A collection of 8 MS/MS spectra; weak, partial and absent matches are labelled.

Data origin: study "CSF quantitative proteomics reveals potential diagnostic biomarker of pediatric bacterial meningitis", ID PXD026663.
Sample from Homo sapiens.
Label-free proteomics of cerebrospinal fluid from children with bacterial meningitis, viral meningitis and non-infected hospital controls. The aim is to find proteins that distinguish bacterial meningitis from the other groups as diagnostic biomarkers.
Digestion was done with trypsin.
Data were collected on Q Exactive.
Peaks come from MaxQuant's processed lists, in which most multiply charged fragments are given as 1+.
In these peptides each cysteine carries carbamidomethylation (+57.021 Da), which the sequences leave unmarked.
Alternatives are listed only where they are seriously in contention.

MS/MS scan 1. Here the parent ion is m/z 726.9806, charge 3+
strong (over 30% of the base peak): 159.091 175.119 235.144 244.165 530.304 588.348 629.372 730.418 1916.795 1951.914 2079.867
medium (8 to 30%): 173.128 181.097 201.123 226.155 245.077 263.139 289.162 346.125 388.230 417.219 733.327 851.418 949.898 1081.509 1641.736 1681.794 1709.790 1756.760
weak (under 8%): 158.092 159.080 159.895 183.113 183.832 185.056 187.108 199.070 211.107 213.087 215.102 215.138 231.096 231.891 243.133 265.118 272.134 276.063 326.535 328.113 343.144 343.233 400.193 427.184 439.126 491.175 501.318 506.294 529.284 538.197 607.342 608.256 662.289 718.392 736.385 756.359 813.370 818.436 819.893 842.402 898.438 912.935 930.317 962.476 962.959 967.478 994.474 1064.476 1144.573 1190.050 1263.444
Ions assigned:
| m/z | ion |
|---|---|
| 175.12 | y1 |
| 289.16 | y2 |
| 417.22 | y3 |
| 530.30 | y4 |
| 629.37 | y5 |
| 730.42 | y6 |
| 1144.57 | y10 |
| 1641.74 | y14 |
| 1756.76 | y15 |
| 1916.80 | y16 |
| 2079.87 | y17 |
| 263.14 | b2 |
| 538.20 | b4 |
| 1263.44 | b11 |
| 158.09 | y1-NH3 |
| 272.13 | y2-NH3 |
| 400.19 | y3-NH3 |
| 949.90 | y16-H2O++ |
| 235.14 | a2 |
| 173.13 | internal TV-CO |
| 183.11 | internal TV-H2O |
| 201.12 | internal TV |
| 276.06 | internal CD |
| 439.13 | internal YCD |
| 159.09 | immonium W |
Assignment: VYCDMNTENGGWTVIQNR with a sodium ion in place of a proton (+21.982 Da); the site is not settled, 90%

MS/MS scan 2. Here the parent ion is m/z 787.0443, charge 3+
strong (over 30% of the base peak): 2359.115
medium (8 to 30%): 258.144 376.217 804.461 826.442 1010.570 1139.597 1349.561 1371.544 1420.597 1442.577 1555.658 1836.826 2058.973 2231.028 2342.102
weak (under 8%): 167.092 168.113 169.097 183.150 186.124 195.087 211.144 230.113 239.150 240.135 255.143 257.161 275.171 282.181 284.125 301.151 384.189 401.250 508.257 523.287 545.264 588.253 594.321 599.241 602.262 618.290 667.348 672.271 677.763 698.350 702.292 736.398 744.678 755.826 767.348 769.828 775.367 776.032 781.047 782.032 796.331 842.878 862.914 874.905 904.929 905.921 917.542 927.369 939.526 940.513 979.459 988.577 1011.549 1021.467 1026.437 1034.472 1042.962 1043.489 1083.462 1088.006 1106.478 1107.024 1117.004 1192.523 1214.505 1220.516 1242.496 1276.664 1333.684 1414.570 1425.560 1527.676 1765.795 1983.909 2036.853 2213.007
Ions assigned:
| m/z | ion |
|---|---|
| 275.17 | y2 |
| 376.22 | y3 |
| 523.29 | y4 |
| 594.32 | y5 |
| 804.46 | y7 |
| 917.54 | y8 |
| 988.58 | y9 |
| 1139.60 | y10 |
| 1276.66 | y11 |
| 1333.68 | y12 |
| 667.35 | y12++ |
| 905.92 | y16++ |
| 979.46 | y17++ |
| 2058.97 | y18 |
| 2231.03 | y20 |
| 186.12 | b2 |
| 301.15 | b3 |
| 796.33 | b7 |
| 927.37 | b8 |
| 1026.44 | b9 |
| 1083.46 | b10 |
| 1220.52 | b11 |
| 1371.54 | b12 |
| 1442.58 | b13 |
| 1555.66 | b14 |
| 1765.80 | b16 |
| 1836.83 | b17 |
| 1983.91 | b18 |
| 2213.01 | b20 |
| 257.16 | y2-H2O |
| 258.14 | y2-NH3 |
| 1021.47 | y18-NH3++ |
| 168.11 | b2-H2O |
| 169.10 | b2-NH3 |
| 284.13 | b3-NH3 |
| 384.19 | b4-H2O |
| 618.29 | b6-H2O |
| 677.76 | b12-NH3++ |
| 1425.56 | b13-NH3 |
| 769.83 | b14-NH3++ |
| 1034.47 | b19-NH3++ |
| 1192.52 | a11 |
| 1527.68 | a14 |
| 781.05 | p-H2O+++ |
| 2359.12 | p |
| 167.09 | internal GH-CO |
| 183.15 | internal LP-CO |
| 195.09 | internal GH |
| 211.14 | internal LP |
| 230.11 | internal TQ |
| 282.18 | internal ALP |
Assignment: KGDTFSCMVGHEALPLAFTQK and a sodium ion in place of a proton (+21.982 Da), position not fixed by the fragments, 90%

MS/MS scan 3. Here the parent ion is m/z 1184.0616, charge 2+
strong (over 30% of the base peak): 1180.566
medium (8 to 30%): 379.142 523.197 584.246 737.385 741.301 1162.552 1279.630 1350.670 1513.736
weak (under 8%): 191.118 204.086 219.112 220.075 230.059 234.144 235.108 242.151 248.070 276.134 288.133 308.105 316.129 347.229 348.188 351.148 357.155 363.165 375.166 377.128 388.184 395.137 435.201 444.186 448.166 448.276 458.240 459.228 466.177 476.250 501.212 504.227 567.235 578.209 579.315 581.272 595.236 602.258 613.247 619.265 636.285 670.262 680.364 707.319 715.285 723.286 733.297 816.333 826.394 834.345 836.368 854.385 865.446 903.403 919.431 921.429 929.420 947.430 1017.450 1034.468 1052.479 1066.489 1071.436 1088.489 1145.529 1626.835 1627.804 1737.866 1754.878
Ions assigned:
| m/z | ion |
|---|---|
| 234.14 | y2 |
| 347.23 | y3 |
| 448.28 | y4 |
| 579.32 | y5 |
| 680.36 | y6 |
| 737.39 | y7 |
| 865.45 | y8 |
| 1180.57 | y10 |
| 1279.63 | y11 |
| 1350.67 | y12 |
| 1513.74 | y13 |
| 1626.84 | y14 |
| 1754.88 | y15 |
| 219.11 | b2 |
| 379.14 | b3 |
| 466.18 | b4 |
| 613.25 | b5 |
| 741.30 | b6 |
| 854.39 | b7 |
| 1017.45 | b8 |
| 1088.49 | b9 |
| 1066.49 | y9-NH3 |
| 1162.55 | y10-H2O |
| 1737.87 | y15-NH3 |
| 448.17 | b4-H2O |
| 595.24 | b5-H2O |
| 723.29 | b6-H2O |
| 836.37 | b7-H2O |
| 191.12 | a2 |
| 351.15 | a3 |
| 826.39 | a7 |
| 220.08 | internal CS-CO |
| 230.06 | internal CS-H2O |
| 235.11 | internal SF |
| 242.15 | internal QI |
| 248.07 | internal CS |
| 276.13 | internal FQ |
| 288.13 | internal PW[Dioxidation]-CO |
| 308.11 | internal FC |
| 316.13 | internal PW[Dioxidation] |
| 348.19 | internal IYA |
| 363.17 | internal SFQ |
| 377.13 | internal FCS-H2O |
| 395.14 | internal FCS |
| 444.19 | internal PW[Dioxidation]Q |
| 476.25 | internal SFQI |
| 501.21 | internal PW[Dioxidation]QG |
| 523.20 | internal CSFQ |
| 602.26 | internal PW[Dioxidation]QGT |
| 733.30 | internal PW[Dioxidation]QGTM |
Assignment: AFCSFQIYAVPW[Dioxidation]QGTMTLSK, 90%

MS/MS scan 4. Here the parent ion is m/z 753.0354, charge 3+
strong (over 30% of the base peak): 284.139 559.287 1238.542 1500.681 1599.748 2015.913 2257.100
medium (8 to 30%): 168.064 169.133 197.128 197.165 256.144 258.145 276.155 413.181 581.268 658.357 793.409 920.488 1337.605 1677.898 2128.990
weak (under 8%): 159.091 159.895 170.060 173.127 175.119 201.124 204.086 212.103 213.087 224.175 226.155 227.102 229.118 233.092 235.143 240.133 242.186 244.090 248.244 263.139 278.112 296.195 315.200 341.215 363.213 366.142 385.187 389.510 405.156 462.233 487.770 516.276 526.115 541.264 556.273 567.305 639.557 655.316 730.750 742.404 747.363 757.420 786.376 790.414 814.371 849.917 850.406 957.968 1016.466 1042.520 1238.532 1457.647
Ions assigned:
| m/z | ion |
|---|---|
| 276.16 | y2 |
| 462.23 | y3 |
| 559.29 | y4 |
| 658.36 | y5 |
| 757.42 | y6 |
| 920.49 | y7 |
| 2015.91 | y17 |
| 2128.99 | y18 |
| 242.19 | b2 |
| 742.40 | b7 |
| 1238.54 | b11 |
| 1337.61 | b12 |
| 1500.68 | b13 |
| 1599.75 | b14 |
| 849.92 | b15++ |
| 258.15 | y2-H2O |
| 224.18 | b2-H2O |
| 747.36 | p-NH3+++ |
| 2257.10 | p |
| 169.13 | internal VP-CO |
| 173.13 | internal SL-CO |
| 197.13 | internal VP |
| 201.12 | internal SL |
| 229.12 | internal LD |
| 235.14 | internal VY-CO |
| 256.14 | internal PW-CO |
| 263.14 | internal VY |
| 284.14 | internal PW |
| 296.20 | internal VVP |
| 413.18 | internal PWE |
| 159.09 | immonium W |
Assignment: KLGQSLDCNAEVYVVPWEK with a sodium ion in place of a proton (+21.982 Da); the site is not settled, 90%

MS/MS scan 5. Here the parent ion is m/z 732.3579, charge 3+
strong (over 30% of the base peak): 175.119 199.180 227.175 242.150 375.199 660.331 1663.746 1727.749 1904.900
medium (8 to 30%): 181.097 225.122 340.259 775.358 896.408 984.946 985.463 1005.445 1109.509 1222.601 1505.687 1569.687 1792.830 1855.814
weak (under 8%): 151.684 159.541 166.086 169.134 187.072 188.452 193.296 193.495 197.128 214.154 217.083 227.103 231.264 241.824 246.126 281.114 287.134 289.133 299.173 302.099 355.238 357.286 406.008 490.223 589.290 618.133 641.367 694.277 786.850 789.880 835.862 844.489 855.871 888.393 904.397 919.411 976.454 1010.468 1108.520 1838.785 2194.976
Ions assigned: no ion series assigned
Assignment: none found

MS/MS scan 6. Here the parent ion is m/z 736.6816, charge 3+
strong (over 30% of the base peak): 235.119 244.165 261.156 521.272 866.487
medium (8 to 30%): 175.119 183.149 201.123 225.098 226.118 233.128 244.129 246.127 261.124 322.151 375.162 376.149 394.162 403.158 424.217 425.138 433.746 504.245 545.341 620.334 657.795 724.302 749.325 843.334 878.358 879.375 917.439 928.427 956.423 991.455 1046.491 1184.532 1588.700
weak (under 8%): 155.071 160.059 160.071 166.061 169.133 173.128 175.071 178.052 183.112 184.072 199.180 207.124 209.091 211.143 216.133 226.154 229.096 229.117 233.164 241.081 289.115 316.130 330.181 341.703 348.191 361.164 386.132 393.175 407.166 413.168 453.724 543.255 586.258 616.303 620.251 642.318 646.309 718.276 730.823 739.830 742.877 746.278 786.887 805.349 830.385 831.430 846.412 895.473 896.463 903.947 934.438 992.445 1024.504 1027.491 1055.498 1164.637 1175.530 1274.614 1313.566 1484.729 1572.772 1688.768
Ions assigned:
| m/z | ion |
|---|---|
| 261.16 | y2 |
| 424.22 | y3 |
| 521.27 | y4 |
| 620.33 | y5 |
| 895.47 | y7 |
| 1024.50 | y8 |
| 1175.53 | y9 |
| 1274.61 | y10 |
| 1484.73 | y12 |
| 742.88 | y12++ |
| 175.07 | b2 |
| 289.12 | b3 |
| 403.16 | b4 |
| 724.30 | b7 |
| 934.44 | b9 |
| 1184.53 | b11 |
| 1313.57 | b12 |
| 730.82 | b13++ |
| 1588.70 | b14 |
| 244.13 | y2-NH3 |
| 504.25 | y4-NH3 |
| 846.41 | y14-NH3++ |
| 386.13 | b4-NH3 |
| 620.25 | b6-NH3 |
| 375.16 | a4 |
| 322.15 | internal PHS |
Assignment: SSNNPHSPIVEEFQVPYNK plus a sodium ion in place of a proton (+21.982 Da), site not determined, 90%

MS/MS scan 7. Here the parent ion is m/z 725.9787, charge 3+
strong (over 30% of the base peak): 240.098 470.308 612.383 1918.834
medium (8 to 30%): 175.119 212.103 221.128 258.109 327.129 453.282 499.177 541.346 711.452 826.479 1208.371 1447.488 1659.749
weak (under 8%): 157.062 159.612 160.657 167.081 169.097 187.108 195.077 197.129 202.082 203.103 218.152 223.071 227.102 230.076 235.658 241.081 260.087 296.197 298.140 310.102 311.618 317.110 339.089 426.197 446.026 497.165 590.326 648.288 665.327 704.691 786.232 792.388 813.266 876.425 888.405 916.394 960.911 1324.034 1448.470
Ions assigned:
| m/z | ion |
|---|---|
| 175.12 | y1 |
| 470.31 | y4 |
| 235.66 | y4++ |
| 541.35 | y5 |
| 612.38 | y6 |
| 711.45 | y7 |
| 826.48 | y8 |
| 1659.75 | y15 |
| 916.39 | y17++ |
| 1918.83 | y18 |
| 258.11 | b2 |
| 453.28 | y4-NH3 |
| 240.10 | b2-H2O |
| 241.08 | b2-NH3 |
| 327.13 | b3-H2O |
| 499.18 | b5-H2O |
| 813.27 | b7-H2O |
| 169.10 | internal AP |
| 197.13 | internal PV |
| 202.08 | internal SN |
| 230.08 | internal ND |
| 260.09 | internal SGD |
| 296.20 | internal PVV |
| 317.11 | internal SND |
Assignment: EQSGDYECSASNDVAAPVVR with a sodium ion in place of a proton (+21.982 Da) (unlocalised), 40%

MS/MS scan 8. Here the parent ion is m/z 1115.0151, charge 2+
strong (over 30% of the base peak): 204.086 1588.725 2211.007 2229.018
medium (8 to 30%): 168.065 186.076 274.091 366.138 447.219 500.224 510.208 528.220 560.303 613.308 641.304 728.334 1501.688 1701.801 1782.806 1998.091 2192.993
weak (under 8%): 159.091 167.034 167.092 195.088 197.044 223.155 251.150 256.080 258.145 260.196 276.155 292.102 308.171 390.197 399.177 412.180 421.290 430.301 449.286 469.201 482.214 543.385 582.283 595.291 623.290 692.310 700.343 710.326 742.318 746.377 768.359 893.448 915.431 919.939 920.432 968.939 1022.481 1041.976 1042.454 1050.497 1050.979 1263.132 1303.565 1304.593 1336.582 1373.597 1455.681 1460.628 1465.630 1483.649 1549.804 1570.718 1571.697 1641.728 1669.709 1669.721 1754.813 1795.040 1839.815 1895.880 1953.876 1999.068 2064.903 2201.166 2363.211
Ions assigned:
| m/z | ion |
|---|---|
| 276.16 | y2 |
| 390.20 | y3 |
| 447.22 | y4 |
| 560.30 | y5 |
| 746.38 | y6 |
| 893.45 | y7 |
| 1501.69 | y13 |
| 1588.73 | y14 |
| 1701.80 | y15 |
| 919.94 | y16++ |
| 1895.88 | y17 |
| 1050.50 | y19++ |
| 528.22 | b5 |
| 641.30 | b6 |
| 728.33 | b7 |
| 1336.58 | b13 |
| 1483.65 | b14 |
| 742.32 | b14++ |
| 1669.72 | b15 |
| 1782.81 | b16 |
| 1839.82 | b17 |
| 1953.88 | b18 |
| 1041.98 | b19++ |
| 258.15 | y2-H2O |
| 1570.72 | y14-H2O |
| 1571.70 | y14-NH3 |
| 510.21 | b5-H2O |
| 623.29 | b6-H2O |
| 710.33 | b7-H2O |
| 1465.63 | b14-H2O |
| 968.94 | b18-NH3++ |
| 2064.90 | b19-H2O |
| 500.22 | a5 |
| 613.31 | a6 |
| 700.34 | a7 |
| 1641.73 | a15 |
| 1754.81 | a16 |
| 2229.02 | p |
| 308.17 | internal GHL |
| 399.18 | internal GFGH |
| 159.09 | immonium W |
| 920.43 | y16++ 13C |
Assignment: EGFGHLSPTGTTEFWLGNEK plus a sodium ion in place of a proton (+21.982 Da), site not determined, 90%